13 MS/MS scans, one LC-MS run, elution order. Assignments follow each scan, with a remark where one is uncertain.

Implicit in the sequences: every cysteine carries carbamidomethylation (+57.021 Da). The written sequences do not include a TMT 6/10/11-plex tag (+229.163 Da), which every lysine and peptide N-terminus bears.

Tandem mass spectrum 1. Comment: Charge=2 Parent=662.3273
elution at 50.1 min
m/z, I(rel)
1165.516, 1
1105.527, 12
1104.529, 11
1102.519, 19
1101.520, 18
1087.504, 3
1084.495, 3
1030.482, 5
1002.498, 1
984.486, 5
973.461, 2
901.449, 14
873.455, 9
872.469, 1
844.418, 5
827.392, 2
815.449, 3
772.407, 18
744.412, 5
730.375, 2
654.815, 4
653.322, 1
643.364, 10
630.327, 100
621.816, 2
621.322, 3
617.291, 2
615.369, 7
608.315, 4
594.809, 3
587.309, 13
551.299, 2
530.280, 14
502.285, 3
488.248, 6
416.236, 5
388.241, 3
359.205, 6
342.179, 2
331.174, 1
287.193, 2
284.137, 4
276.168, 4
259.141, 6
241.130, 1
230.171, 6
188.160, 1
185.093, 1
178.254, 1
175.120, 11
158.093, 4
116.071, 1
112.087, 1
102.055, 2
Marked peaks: y1 (175.120); y2 (276.168); b1 (287.193); b2 (416.236); b3 (530.280); b4 (643.364); b5 (772.407); b6 (901.449); y1-NH3 (158.093); y2-NH3 (259.141); y3-CH4SO (359.205); y4-CH4SO (488.248); y5-CH4SO (617.291); y6-CH4SO (730.375); y7-CH4SO (844.418); y8-CH4SO (973.461); b7-CH4SO (984.486); b7-H2O (1030.482); a2 (388.241); a3 (502.285); a4 (615.369); a5 (744.412); a6 (873.455); precursor-CH4SO²⁺ (630.327); precursor-H2O²⁺ (653.322); Imm-E (102.055); Imm-R-NH3 (112.087); cleaved tag (230.171)
Candidates, best first:
1) GENIEEM(+15.99)TR [99%]
Formula: C50[13C]4H91N14[15N]O21S
Share of listed intensity explained: 69%
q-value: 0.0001
Measured neutral mass: 1322.640 Da

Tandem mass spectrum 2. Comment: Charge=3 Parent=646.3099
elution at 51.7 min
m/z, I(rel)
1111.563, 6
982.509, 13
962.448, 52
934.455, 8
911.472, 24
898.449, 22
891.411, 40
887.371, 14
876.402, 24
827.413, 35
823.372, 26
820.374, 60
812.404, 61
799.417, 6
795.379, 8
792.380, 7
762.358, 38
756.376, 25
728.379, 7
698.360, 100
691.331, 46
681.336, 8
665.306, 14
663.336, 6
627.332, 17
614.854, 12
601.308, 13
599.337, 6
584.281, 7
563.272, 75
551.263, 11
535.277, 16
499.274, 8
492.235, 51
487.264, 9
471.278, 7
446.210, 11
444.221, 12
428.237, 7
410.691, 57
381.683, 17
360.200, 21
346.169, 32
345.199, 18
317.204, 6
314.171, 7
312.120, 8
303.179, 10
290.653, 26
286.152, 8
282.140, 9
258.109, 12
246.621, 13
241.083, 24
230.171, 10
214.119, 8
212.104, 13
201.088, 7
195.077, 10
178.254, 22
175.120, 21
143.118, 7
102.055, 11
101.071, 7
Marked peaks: y1 (175.120); y2 (303.179); y4 (551.263); y5 (665.306); y6 (762.358); y6²⁺ (381.683); y7 (876.402); b1 (345.199); b2 (492.235); b3 (563.272); b4 (691.331); b5 (820.374); b6 (891.411); b7 (962.448); y2-NH3 (286.152); y4-CH4SO (487.264); y5-CH4SO (601.308); y6-CH4SO (698.360); y7-CH4SO (812.404); y8-CH4SO (911.472); y9-CH4SO (982.509); b2-CH4SO (428.237); b3-CH4SO (499.274); b4-CH4SO (627.332); b5-CH4SO (756.376); b6-CH4SO (827.413); b7-CH4SO (898.449); b9-CH4SO (1111.563); a1 (317.204); a3 (535.277); a4 (663.336); a5 (792.380); a7 (934.455); Imm-Q (101.071); Imm-E (102.055); cleaved tag (230.171)
Candidates, best first:
1) DM(+15.99)AQEAAVNPNTM(+15.99)QR [99%]
Formula: C74[13C]4H130N23[15N]O29S2
Share of listed intensity explained: 69%
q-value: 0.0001
Measured neutral mass: 1935.908 Da

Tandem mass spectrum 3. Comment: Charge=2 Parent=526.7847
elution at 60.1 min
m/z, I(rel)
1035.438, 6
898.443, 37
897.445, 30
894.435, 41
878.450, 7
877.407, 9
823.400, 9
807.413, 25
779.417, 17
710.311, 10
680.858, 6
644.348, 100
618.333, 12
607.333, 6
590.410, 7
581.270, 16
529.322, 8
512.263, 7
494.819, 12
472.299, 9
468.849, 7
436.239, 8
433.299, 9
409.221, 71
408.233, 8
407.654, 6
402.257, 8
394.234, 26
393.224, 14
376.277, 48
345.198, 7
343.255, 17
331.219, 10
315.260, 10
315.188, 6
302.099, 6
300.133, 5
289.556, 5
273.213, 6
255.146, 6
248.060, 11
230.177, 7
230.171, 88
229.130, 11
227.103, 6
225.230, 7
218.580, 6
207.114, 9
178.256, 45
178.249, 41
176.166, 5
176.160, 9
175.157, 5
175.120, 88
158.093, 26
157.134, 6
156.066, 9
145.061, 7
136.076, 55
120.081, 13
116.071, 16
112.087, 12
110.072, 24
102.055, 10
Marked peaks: y1 (175.120); y3 (409.221); y5 (581.270); y6 (710.311); b1 (343.255); b2 (472.299); b3 (529.322); b4 (644.348); b5 (807.413); b6 (878.450); y1-NH3 (158.093); y2-NH3 (229.130); a1 (315.260); a5 (779.417); internal EGD (302.099); Imm-E (102.055); Imm-R-NH3 (112.087); Imm-Y (136.076); cleaved tag (230.171)
Candidates, best first:
1) LEGDYAR [99%]
Formula: C43[13C]4H74N11[15N]O15
Share of listed intensity explained: 50%
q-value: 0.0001
Measured neutral mass: 1051.555 Da

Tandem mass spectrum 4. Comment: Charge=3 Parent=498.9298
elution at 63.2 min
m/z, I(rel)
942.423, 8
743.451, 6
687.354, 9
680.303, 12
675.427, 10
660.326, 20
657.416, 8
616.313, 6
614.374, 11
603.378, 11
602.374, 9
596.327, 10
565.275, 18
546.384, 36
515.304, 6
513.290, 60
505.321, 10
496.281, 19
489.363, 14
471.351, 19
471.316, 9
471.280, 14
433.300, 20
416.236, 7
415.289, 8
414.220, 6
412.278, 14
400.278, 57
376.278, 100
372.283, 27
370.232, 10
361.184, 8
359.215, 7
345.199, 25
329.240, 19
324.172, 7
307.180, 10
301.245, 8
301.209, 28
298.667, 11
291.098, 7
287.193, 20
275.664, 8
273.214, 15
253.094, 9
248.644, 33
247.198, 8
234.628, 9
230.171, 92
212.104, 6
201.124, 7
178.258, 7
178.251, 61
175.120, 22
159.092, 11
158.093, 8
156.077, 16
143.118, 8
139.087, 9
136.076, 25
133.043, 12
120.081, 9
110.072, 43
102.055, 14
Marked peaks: y1 (376.278); y2 (489.363); y3 (546.384); y4 (675.427); b1 (301.209); b3 (513.290); b4 (660.326); y2-H2O (471.351); y4-H2O (657.416); b4-CH4SO (596.327); b7-CH4SO (942.423); a1 (273.214); Imm-E (102.055); Imm-C(cam) (133.043); cleaved tag (230.171)
Candidates, best first:
1) APDM(+15.99)CEGIK [99%]
Formula: C57[13C]8H109N13[15N]2O20S2
Share of listed intensity explained: 39%
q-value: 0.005
Measured neutral mass: 1493.768 Da

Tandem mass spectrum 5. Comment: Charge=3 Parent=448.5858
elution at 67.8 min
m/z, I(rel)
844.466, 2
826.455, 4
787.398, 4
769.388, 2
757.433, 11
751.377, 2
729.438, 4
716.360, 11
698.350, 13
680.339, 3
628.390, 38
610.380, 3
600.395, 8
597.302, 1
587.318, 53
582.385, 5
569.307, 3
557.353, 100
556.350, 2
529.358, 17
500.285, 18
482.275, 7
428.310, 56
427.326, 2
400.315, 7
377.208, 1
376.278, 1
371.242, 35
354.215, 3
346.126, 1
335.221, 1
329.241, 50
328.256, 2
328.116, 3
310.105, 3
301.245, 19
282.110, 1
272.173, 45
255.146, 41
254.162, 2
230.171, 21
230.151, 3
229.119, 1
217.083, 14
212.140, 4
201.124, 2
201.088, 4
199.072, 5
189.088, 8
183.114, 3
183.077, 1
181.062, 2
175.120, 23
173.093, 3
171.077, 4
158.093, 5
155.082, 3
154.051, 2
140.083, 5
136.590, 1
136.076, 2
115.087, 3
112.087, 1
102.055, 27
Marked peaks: y1 (175.120); y2 (272.173); y2²⁺ (136.590); y3 (371.242); y4 (500.285); y5 (587.318); y6 (716.360); y7 (787.398); b1 (329.241); b2 (428.310); b3 (557.353); b4 (628.390); b5 (757.433); b6 (844.466); y1-NH3 (158.093); y2-H2O (254.162); y2-NH3 (255.146); y3-NH3 (354.215); y4-H2O (482.275); y5-H2O (569.307); y6-H2O (698.350); y7-H2O (769.388); b4-H2O (610.380); b6-H2O (826.455); a1 (301.245); a2 (400.315); a3 (529.358); a4 (600.395); a5 (729.438); internal EA-CO (173.093); internal EA-H2O (183.077); internal ES-CO (189.088); internal ES-H2O (199.072); internal EA (201.088); internal VE-CO (201.124); internal ES (217.083); internal VE (229.119); internal ESE-H2O (328.116); internal ESE (346.126); Imm-E (102.055); Imm-R-NH3 (112.087); cleaved tag (230.171)
Candidates, best first:
1) VVEAESEVPR [99%]
Formula: C55[13C]4H99N14[15N]O20
Share of listed intensity explained: 93%
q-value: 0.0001
Measured neutral mass: 1342.736 Da

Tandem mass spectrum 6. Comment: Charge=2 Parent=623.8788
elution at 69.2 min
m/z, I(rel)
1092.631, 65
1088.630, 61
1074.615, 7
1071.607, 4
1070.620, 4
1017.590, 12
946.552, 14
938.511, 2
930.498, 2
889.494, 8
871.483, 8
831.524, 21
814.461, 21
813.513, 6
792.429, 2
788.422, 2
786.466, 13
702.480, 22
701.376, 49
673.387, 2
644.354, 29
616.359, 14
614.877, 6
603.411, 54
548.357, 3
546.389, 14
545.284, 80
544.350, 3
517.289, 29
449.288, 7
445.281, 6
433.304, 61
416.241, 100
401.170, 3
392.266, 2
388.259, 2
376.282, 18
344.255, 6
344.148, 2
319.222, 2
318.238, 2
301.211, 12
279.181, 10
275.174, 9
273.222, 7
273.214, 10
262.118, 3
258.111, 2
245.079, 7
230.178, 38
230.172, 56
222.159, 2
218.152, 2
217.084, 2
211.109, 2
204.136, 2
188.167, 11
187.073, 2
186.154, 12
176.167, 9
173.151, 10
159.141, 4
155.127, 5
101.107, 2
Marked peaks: y1 (376.282); y2 (433.304); y3 (546.389); y4 (603.411); y5 (702.480); y6 (831.524); y7 (946.552); b1 (301.211); b2 (416.241); b3 (545.284); b4 (644.354); b5 (701.376); b6 (814.461); b7 (871.483); y6-H2O (813.513); a1 (273.214); a3 (517.289); a4 (616.359); a6 (786.466); precursor-H2O²⁺ (614.877); internal DE-CO (217.084); internal DE (245.079); internal DEV (344.148); internal DEVG (401.170); cleaved tag (230.172)
Candidates, best first:
1) ADEVGIGK [99%]
Formula: C49[13C]8H97N11[15N]2O17
Share of listed intensity explained: 66%
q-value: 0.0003
Measured neutral mass: 1245.743 Da

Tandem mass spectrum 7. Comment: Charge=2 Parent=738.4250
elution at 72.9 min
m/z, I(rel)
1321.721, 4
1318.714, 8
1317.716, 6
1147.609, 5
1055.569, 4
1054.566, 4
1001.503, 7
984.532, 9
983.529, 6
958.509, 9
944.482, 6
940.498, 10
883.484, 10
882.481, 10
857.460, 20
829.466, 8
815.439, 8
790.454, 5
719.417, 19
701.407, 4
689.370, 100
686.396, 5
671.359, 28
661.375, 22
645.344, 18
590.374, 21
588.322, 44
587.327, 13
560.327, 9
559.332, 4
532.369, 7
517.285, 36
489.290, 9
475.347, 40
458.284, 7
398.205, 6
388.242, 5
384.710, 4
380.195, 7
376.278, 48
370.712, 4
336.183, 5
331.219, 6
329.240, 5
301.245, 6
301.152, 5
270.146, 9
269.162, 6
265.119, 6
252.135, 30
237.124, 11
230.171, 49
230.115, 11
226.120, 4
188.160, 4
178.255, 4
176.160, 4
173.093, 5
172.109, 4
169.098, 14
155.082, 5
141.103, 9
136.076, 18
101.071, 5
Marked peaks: y1 (376.278); y2 (475.347); y3 (532.369); y5 (790.454); y8 (1147.609); b1 (329.240); b2 (458.284); b3 (587.327); b4 (686.396); b5 (815.439); b6 (944.482); b7 (1001.503); a1 (301.245); a3 (559.332); cleaved tag (230.171)
Candidates, best first:
1) VEEVEEGVK [99%]
Formula: C59[13C]8H112N12[15N]2O22
Share of listed intensity explained: 26%
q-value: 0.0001
Measured neutral mass: 1474.835 Da
Likely also present: TGEATPATQAATYEDVK (3+, m/z 737.73): b2 (388.242); b3 (517.285); b4 (588.322); y3 (590.374); b5 (689.370); y4 (719.417); b7 (857.460); y5 (882.481); b8 (958.509); y6 (983.529); y7 (1054.566)

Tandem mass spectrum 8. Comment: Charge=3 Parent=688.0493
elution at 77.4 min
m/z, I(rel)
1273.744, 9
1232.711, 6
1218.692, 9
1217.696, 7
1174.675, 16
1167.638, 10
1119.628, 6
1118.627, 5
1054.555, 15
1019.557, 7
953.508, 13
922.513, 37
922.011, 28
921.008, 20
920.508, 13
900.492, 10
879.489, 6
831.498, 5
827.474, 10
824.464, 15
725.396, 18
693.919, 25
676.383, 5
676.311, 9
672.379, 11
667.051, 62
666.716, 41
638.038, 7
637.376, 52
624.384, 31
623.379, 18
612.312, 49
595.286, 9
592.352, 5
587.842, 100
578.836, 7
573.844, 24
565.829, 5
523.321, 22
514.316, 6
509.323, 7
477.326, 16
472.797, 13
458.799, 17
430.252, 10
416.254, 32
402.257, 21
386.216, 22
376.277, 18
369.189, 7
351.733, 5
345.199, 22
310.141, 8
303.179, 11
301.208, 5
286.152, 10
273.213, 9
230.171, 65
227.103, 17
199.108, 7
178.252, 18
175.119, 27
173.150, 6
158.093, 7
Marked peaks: y1 (175.119); y2 (303.179); y5 (676.311); b1 (345.199); b2²⁺ (351.733); b3 (831.498); b3²⁺ (416.254); b4²⁺ (472.797); b5²⁺ (523.321); b6 (1174.675); b6²⁺ (587.842); b7 (1273.744); b7²⁺ (637.376); b8²⁺ (693.919); y1-NH3 (158.093); y2-NH3 (286.152); y3-CH4SO (386.216); y5-CH4SO (612.312); y6-CH4SO (725.396); y7-CH4SO (824.464); y8-CH4SO (953.508); y9-CH4SO (1054.555); y10-CH4SO (1167.638); b5-H2O²⁺ (514.316); b6-H2O²⁺ (578.836); precursor-CH4SO³⁺ (666.716); cleaved tag (230.171); precursor-CH4SO³⁺ 13C (667.051)
Candidates, best first:
1) DKELTEVLPEM(+15.99)QR [99%]
Formula: C83[13C]8H154N20[15N]2O29S
Share of listed intensity explained: 61%
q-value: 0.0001
Measured neutral mass: 2061.126 Da

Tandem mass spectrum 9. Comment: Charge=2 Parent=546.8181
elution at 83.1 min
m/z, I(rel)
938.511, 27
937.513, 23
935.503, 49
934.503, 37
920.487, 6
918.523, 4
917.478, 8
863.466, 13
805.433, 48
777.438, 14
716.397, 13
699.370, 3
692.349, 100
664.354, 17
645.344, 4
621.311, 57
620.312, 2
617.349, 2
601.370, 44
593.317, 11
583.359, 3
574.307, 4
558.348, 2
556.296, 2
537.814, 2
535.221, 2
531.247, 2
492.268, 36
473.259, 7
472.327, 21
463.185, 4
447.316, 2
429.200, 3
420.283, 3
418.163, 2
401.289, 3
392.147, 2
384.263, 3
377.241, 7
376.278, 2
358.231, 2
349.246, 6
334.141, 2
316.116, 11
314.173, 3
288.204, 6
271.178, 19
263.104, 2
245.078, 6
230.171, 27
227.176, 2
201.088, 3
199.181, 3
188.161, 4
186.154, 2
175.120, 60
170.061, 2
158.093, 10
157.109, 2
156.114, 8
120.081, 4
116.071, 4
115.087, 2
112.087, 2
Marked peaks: y1 (175.120); y2 (288.204); y3 (401.289); y4 (472.327); y5 (601.370); y6 (716.397); b1 (377.241); b2 (492.268); b3 (621.311); b4 (692.349); b5 (805.433); b6 (918.523); y1-H2O (157.109); y1-NH3 (158.093); y2-NH3 (271.178); y3-NH3 (384.263); y5-H2O (583.359); y6-NH3 (699.370); a1 (349.246); a3 (593.317); a4 (664.354); a5 (777.438); precursor-H2O²⁺ (537.814); internal II-CO (199.181); internal EA (201.088); internal II (227.176); internal DE (245.078); internal EAI (314.173); internal DEA (316.116); internal DEAI (429.200); Imm-R-NH3 (112.087); Imm-F (120.081); cleaved tag (230.171)
Candidates, best first:
1) FDEAIIR [99%]
Formula: C47[13C]4H82N11[15N]O14
Share of listed intensity explained: 70%
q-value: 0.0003
Measured neutral mass: 1091.622 Da

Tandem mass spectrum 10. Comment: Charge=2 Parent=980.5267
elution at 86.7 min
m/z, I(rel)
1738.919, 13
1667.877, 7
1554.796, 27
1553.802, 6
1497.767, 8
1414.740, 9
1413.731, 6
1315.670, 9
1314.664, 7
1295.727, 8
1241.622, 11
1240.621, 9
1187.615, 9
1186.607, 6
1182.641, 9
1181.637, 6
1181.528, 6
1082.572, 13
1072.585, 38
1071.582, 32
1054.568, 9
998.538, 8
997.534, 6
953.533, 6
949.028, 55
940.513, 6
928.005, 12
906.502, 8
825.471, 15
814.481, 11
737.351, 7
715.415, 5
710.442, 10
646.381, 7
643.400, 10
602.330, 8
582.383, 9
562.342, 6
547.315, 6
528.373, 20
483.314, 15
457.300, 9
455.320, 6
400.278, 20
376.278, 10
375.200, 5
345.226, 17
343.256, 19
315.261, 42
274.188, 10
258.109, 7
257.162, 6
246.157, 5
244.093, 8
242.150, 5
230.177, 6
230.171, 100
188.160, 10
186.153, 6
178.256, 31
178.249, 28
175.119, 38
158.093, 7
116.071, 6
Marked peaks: y1 (175.119); y2 (274.188); y3 (345.226); y5 (602.330); y6 (715.415); y7 (814.481); y9 (1071.582); y10 (1186.607); y11 (1314.664); y12 (1413.731); b1 (343.256); b2 (400.278); b3 (547.315); b4 (646.381); y1-NH3 (158.093); y2-NH3 (257.162); y14-CH4SO (1553.802); b3-CH4SO (483.314); b4-CH4SO (582.383); b5-CH4SO (710.442); b6-CH4SO (825.471); b7-CH4SO (953.533); b8-CH4SO (1082.572); b9-CH4SO (1181.637); a1 (315.261); cleaved tag (230.171); y9 13C (1072.585); y11 13C (1315.670); y12 13C (1414.740)
Candidates, best first:
1) IGM(+15.99)VQDQEVLQEAVR [99%]
Formula: C80[13C]4H143N22[15N]O28S
Share of listed intensity explained: 55%
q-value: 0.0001
Measured neutral mass: 1959.039 Da

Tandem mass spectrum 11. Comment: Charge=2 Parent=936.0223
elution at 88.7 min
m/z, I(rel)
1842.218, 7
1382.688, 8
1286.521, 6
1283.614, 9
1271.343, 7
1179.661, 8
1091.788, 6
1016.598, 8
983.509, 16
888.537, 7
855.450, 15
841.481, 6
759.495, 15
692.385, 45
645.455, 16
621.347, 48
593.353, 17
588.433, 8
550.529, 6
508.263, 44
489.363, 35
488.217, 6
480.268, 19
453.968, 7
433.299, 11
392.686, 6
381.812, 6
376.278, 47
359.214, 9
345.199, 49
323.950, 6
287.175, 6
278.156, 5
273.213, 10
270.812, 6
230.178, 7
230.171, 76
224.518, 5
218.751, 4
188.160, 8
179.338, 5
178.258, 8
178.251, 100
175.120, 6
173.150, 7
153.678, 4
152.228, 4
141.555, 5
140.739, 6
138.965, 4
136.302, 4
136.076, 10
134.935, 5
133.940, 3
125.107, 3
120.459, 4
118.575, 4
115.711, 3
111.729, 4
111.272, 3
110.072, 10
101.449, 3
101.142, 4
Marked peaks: y1 (376.278); y2 (489.363); y3 (588.433); y4 (645.455); y5 (759.495); y6 (888.537); y7 (1016.598); y8 (1179.661); b1 (345.199); b2 (508.263); b3 (621.347); b4 (692.385); b5 (855.450); b6 (983.509); b9 (1283.614); b10 (1382.688); a2 (480.268); a3 (593.353); Imm-Y (136.076); cleaved tag (230.171)
Candidates, best first:
1) DYLAYQENGVLK [99%]
Formula: C80[13C]8H137N17[15N]2O25
Share of listed intensity explained: 60%
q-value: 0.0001
Measured neutral mass: 1870.030 Da

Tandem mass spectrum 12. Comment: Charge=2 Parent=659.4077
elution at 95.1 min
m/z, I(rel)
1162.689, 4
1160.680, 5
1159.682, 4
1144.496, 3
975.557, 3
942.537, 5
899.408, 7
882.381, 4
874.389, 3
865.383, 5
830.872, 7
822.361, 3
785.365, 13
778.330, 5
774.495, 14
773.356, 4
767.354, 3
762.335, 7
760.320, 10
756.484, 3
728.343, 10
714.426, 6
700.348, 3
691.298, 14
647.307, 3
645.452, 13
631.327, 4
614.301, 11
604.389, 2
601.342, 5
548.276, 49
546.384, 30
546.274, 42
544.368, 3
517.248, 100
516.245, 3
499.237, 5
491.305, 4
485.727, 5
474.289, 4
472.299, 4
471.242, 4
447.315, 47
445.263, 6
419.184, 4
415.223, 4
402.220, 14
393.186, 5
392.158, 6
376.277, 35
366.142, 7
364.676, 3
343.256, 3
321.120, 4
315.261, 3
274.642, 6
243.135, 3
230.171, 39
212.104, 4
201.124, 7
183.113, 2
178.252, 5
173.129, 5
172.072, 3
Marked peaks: y1 (376.277); y2 (491.305); y3 (604.389); y6 (975.557); b1 (343.256); b2 (472.299); b3 (601.342); b4 (714.426); b6 (942.537); a1 (315.261); cleaved tag (230.171)
Candidates, best first:
1) LEELIDK [55%]
2) IEELIDK [25%]
3) LEEILDK [5%]
Measured neutral mass: 1316.801 Da

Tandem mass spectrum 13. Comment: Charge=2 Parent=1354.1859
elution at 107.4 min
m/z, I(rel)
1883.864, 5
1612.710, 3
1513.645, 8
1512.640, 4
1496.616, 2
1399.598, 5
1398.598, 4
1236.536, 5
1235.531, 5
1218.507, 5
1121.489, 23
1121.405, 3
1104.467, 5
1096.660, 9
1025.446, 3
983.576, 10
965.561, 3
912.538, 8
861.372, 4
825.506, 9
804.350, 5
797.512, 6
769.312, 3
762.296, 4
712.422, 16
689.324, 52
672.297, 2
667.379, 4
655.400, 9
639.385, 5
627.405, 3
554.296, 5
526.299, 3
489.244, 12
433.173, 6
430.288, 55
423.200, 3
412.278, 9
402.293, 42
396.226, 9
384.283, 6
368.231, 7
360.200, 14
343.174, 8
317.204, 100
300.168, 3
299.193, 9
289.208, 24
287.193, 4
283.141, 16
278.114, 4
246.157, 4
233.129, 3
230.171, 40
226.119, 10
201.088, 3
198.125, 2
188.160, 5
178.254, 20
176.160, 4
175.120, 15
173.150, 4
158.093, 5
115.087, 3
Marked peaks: y1 (175.120); y2 (246.157); y3 (360.200); y4 (489.244); y6 (689.324); y7 (804.350); y8 (861.372); y10 (1121.489); y11 (1235.531); y12 (1398.598); y13 (1512.640); b1 (317.204); b2 (430.288); b4 (655.400); b5 (712.422); b6 (825.506); b7 (912.538); b8 (983.576); b9 (1096.660); y1-NH3 (158.093); y3-NH3 (343.174); y6-NH3 (672.297); y10-NH3 (1104.467); y11-NH3 (1218.507); b2-H2O (412.278); b8-H2O (965.561); a1 (289.208); a2 (402.293); a4 (627.405); a6 (797.512); internal PQ-CO (198.125); internal AE (201.088); internal PQ (226.119); internal NY (278.114); internal PQG (283.141); internal IPQG (396.226); internal PYGD (433.173); internal PQGISA (554.296); cleaved tag (230.171); y11 13C (1236.536); y12 13C (1399.598)
Candidates, best first:
1) SIPQGISALVNYNPYGDAEENAR [99%]
Formula: C115[13C]4H184N31[15N]O40
Share of listed intensity explained: 84%
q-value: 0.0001
Measured neutral mass: 2706.357 Da

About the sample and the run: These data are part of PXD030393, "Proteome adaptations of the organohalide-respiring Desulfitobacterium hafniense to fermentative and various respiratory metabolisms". The biological source of the sample is Desulfitobacterium hafniense DCB-2. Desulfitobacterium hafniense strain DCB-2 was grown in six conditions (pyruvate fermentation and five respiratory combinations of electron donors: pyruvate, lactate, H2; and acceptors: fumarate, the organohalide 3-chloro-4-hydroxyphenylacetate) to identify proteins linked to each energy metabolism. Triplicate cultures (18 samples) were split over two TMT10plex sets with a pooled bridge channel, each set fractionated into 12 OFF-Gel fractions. The sample: strain: DCB-2; material: cells; extract: OFF-Gel peptide fraction; fraction: 01. Cleaved with trypsin. Fragmentation was carried out by HCD, with Orbitrap Fusion Lumos as the instrument.